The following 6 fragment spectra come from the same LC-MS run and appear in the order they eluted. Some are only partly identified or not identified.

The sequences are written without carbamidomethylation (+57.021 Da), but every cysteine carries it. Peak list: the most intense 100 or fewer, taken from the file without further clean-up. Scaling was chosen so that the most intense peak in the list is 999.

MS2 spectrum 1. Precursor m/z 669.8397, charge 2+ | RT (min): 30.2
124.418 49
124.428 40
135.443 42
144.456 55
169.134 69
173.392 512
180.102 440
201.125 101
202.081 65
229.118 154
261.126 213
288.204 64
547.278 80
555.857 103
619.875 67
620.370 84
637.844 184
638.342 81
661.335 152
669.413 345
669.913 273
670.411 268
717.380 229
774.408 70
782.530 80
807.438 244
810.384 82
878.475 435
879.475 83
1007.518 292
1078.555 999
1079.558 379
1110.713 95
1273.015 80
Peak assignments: 288.204 is y2 | 807.438 is y7 | 878.475 is y8 | 1007.518 is y9 | 1078.555 is y10 | 261.126 is b2 | 637.844 is precursor-CH4SO++ | 638.342 is precursor-CH4SO++ iso1 | 879.475 is y8 iso1 | 1079.558 is y10 iso1
Candidate peptides:
1. LM[+15.9949]AEASEFGVIR [fairly confident, 90%]

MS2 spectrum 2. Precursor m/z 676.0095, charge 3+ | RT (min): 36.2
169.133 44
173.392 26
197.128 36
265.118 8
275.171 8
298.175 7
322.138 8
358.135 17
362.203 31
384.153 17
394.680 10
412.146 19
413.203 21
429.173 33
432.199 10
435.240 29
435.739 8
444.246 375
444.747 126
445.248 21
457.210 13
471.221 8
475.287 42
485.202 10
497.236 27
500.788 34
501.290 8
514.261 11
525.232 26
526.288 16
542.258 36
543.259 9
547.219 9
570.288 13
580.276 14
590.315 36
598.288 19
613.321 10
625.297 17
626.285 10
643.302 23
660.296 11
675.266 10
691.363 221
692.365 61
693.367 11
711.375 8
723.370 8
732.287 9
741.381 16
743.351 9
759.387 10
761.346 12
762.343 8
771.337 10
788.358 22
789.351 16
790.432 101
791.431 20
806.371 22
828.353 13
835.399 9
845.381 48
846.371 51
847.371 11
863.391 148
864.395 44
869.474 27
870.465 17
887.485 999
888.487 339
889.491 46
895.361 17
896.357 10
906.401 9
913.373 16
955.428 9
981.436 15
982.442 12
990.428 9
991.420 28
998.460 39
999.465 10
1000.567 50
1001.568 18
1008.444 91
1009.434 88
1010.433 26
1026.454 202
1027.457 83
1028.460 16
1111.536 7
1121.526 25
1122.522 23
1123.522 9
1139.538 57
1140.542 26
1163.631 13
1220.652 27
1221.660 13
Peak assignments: 275.171 is y2 | 362.203 is y3 | 475.287 is y4 | 590.315 is y5 | 691.363 is y6 | 790.432 is y7 | 887.485 is y8 | 444.246 is y8++ | 1000.567 is y9 | 500.788 is y9++ | 1163.631 is y10 | 1220.652 is y11 | 358.135 is b4 | 429.173 is b5 | 542.258 is b6 | 643.302 is b7 | 806.371 is b8 | 863.391 is b9 | 1026.454 is b10 | 1139.538 is b11 | 869.474 is y8-H2O | 870.465 is y8-NH3 | 435.240 is y8-H2O++ | 412.146 is b5-NH3 | 525.232 is b6-NH3 | 625.297 is b7-H2O | 626.285 is b7-NH3 | 788.358 is b8-H2O | 845.381 is b9-H2O | 846.371 is b9-NH3 | 1008.444 is b10-H2O | 1009.434 is b10-NH3 | 1121.526 is b11-H2O | 514.261 is a6 | 835.399 is a9 | 998.460 is a10 | 1111.536 is a11 | 169.133 is internal-PV-CO | 197.128 is internal-PV | 265.118 is internal-TY | 298.175 is internal-PVT | 322.138 is internal-TYG | 384.153 is internal-YGY | 413.203 is internal-PVTD | 485.202 is internal-TYGY | 497.236 is internal-YGYL | 526.288 is internal-PVTDL | 613.321 is internal-PVTDLS | 435.739 is y8-H2O++ iso1 | 444.747 is y8++ iso1 | 445.248 is y8++ iso2 | 501.290 is y9++ iso1 | 543.259 is b6 iso1 | 692.365 is y6 iso1 | 693.367 is y6 iso2 | 791.431 is y7 iso1 | 847.371 is b9-NH3 iso1 | 864.395 is b9 iso1 | 888.487 is y8 iso1 | 889.491 is y8 iso2 | 999.465 is a10 iso1 | 1001.568 is y9 iso1 | 1010.433 is b10-NH3 iso1 | 1027.457 is b10 iso1 | 1028.460 is b10 iso2 | 1122.522 is b11-H2O iso1 | 1123.522 is b11-H2O iso2 | 1140.542 is b11 iso1 | 1221.660 is y11 iso1
Candidate peptides:
1. AGN[+0.9840]NAITYGYLPVTDLSQK [leaning, 65%]
2. AGNN[+0.9840]AITYGYLPVTDLSQK [doubtful, 30%]

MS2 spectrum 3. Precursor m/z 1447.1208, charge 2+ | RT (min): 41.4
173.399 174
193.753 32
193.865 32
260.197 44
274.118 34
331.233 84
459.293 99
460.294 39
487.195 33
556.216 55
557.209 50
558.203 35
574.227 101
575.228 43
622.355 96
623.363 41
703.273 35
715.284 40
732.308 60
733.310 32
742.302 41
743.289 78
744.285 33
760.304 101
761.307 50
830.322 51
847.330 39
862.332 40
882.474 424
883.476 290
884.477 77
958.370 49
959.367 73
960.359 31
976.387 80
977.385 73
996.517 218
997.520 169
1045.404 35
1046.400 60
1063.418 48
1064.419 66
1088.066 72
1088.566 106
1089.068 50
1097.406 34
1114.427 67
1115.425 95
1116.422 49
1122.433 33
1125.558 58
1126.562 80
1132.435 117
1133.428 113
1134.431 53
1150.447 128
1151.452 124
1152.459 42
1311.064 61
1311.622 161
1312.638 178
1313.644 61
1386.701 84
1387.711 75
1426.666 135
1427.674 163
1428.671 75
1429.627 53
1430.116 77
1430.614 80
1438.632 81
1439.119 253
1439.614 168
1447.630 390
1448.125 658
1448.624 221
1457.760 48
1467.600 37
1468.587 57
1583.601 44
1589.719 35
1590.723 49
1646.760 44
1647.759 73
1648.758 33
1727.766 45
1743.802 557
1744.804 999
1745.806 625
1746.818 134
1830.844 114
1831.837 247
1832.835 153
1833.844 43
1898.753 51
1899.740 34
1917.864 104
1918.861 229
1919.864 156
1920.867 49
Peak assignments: 260.197 is y2 | 331.233 is y3 | 459.293 is y4 | 622.355 is y5 | 882.474 is y7 | 996.517 is y8 | 1125.558 is y9 | 1311.622 is y10 | 1426.666 is y11 | 1589.719 is y12 | 1646.760 is y13 | 1743.802 is y14 | 1830.844 is y15 | 1917.864 is y16 | 274.118 is b2 | 574.227 is b5 | 760.304 is b6 | 847.330 is b7 | 976.387 is b8 | 1063.418 is b9 | 1150.447 is b10 | 1467.600 is b13 | 556.216 is b5-H2O | 742.302 is b6-H2O | 743.289 is b6-NH3 | 830.322 is b7-NH3 | 958.370 is b8-H2O | 959.367 is b8-NH3 | 1045.404 is b9-H2O | 1046.400 is b9-NH3 | 1132.435 is b10-H2O | 732.308 is a6 | 487.195 is internal-WGNQ[+0.9840] | 460.294 is y4 iso1 | 575.228 is b5 iso1 | 623.363 is y5 iso1 | 733.310 is a6 iso1 | 744.285 is b6-NH3 iso1 | 761.307 is b6 iso1 | 883.476 is y7 iso1 | 884.477 is y7 iso2 | 977.385 is b8 iso1 | 997.520 is y8 iso1 | 1126.562 is y9 iso1 | 1133.428 is b10-H2O iso1 | 1134.431 is b10-H2O iso2 | 1151.452 is b10 iso1 | 1152.459 is b10 iso2 | 1427.674 is y11 iso1 | 1428.671 is y11 iso2 | 1590.723 is y12 iso1 | 1647.759 is y13 iso1 | 1648.758 is y13 iso2 | 1744.804 is y14 iso1 | 1745.806 is y14 iso2 | 1746.818 is y14 iso3 | 1831.837 is y15 iso1 | 1832.835 is y15 iso2 | 1833.844 is y15 iso3 | 1918.861 is y16 iso1 | 1919.864 is y16 iso2 | 1920.867 is y16 iso3
Candidate peptides:
1. SWGNQ[+0.9840]WSESSPGYDWENPYYQALK [tentative, 60%]
2. SWGN[+0.9840]QWSESSPGYDWENPYYQALK [doubtful, 35%]

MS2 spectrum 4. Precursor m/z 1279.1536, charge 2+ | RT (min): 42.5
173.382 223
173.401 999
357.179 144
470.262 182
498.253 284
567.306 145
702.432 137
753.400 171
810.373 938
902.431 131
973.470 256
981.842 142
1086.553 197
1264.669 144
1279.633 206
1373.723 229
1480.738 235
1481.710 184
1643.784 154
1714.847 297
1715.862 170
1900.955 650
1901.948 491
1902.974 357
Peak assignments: 902.431 is y7 | 973.470 is y8 | 1086.553 is y9 | 1900.955 is y17 | 1901.948 is y17 iso1
Candidate peptides:
1. ELLSDVPTTDLSSILAQ[+0.9840]QQVQDR [doubtful, 15%]
2. ELLSDVPTTDLSSILAQQQVQ[+0.9840]DR [doubtful, 15%]
3. ELLSDVPTTDLSSILAQQ[+0.9840]QVQDR [doubtful, 15%]
4. ELLSDVPTTDLSSILAQQQ[+0.9840]VQDR [doubtful, 15%]
5. another sequence or form [tentative, 40%]

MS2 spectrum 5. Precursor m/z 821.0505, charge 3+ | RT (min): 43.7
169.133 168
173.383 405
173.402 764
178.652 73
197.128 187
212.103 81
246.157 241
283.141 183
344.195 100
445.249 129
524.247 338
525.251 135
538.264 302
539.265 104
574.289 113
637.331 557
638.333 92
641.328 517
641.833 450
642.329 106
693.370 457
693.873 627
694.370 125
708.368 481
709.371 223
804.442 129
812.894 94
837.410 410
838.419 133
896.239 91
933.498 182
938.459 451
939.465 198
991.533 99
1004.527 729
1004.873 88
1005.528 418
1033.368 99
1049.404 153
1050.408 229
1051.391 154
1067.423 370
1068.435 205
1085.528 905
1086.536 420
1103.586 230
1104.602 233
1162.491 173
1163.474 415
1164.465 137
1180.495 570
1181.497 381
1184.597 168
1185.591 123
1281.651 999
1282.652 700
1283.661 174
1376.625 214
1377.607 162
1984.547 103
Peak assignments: 246.157 is y2 | 524.247 is y4 | 637.331 is y5 | 708.368 is y6 | 837.410 is y7 | 938.459 is y8 | 1085.528 is y9 | 1184.597 is y10 | 1281.651 is y11 | 641.328 is y11++ | 1180.495 is b11 | 1376.625 is b13 | 1049.404 is b10-H2O | 1162.491 is b11-H2O | 1163.474 is b11-NH3 | 169.133 is internal-PV-CO | 197.128 is internal-PV | 344.195 is internal-PVF | 574.289 is internal-PVFTE | 525.251 is y4 iso1 | 638.333 is y5 iso1 | 641.833 is y11++ iso1 | 642.329 is y11++ iso2 | 709.371 is y6 iso1 | 838.419 is y7 iso1 | 939.465 is y8 iso1 | 1086.536 is y9 iso1 | 1181.497 is b11 iso1 | 1185.591 is y10 iso1 | 1282.652 is y11 iso1 | 1283.661 is y11 iso2
Candidate peptides:
1. SMGNFGQ[+0.9840]NTEIPVFTEALYDAR [doubtful, 30%]
2. SMGNFGQN[+0.9840]TEIPVFTEALYDAR [doubtful, 30%]
3. SMGN[+0.9840]FGQNTEIPVFTEALYDAR [doubtful, 25%]
4. another sequence or form [doubtful, 15%]

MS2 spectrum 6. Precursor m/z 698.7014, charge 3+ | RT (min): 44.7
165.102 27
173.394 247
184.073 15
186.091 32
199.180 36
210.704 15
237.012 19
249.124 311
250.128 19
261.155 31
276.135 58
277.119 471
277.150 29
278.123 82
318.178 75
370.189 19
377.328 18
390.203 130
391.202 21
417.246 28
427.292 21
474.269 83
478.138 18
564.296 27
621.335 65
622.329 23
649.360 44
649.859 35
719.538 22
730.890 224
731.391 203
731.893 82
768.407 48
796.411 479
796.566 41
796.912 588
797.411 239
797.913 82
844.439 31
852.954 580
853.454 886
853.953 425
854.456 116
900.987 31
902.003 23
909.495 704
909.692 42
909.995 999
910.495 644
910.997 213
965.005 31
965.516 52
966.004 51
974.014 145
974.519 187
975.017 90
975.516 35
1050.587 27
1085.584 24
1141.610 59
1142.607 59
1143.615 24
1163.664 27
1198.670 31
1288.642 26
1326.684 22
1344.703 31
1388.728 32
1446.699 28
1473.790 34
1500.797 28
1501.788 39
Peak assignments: 261.155 is y2 | 318.178 is y3 | 417.246 is y4 | 474.269 is y5 | 621.335 is y6 | 768.407 is y7 | 1141.610 is y10 | 649.360 is y11++ | 730.890 is y12++ | 796.411 is y13++ | 852.954 is y14++ | 909.495 is y15++ | 974.014 is y16++ | 277.119 is b2 | 390.203 is b3 | 1326.684 is b10 | 844.439 is y14-NH3++ | 900.987 is y15-NH3++ | 249.124 is a2 | 564.296 is internal-LMYR | 250.128 is a2 iso1 | 278.123 is b2 iso1 | 649.859 is y11++ iso1 | 731.391 is y12++ iso1 | 731.893 is y12++ iso2 | 796.912 is y13++ iso1 | 797.411 is y13++ iso2 | 797.913 is y13++ iso3 | 853.454 is y14++ iso1 | 853.953 is y14++ iso2 | 854.456 is y14++ iso3 | 909.995 is y15++ iso1 | 910.495 is y15++ iso2 | 910.997 is y15++ iso3 | 974.519 is y16++ iso1 | 975.017 is y16++ iso2 | 975.516 is y16++ iso3 | 1142.607 is y10 iso1 | 1143.615 is y10 iso2
Candidate peptides:
1. FQ[+0.9840]ILMYRPLYFFGVGNK [confident, 99%]

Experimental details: Sample organism: Ferrimicrobium acidiphilum DSM 19497. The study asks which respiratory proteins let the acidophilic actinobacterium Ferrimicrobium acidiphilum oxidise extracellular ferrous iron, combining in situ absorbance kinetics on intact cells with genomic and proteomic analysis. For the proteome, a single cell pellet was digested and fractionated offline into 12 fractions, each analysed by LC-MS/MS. The peptides come from proteins digested with trypsin. Fragment spectra were generated by HCD and measured on Orbitrap Fusion.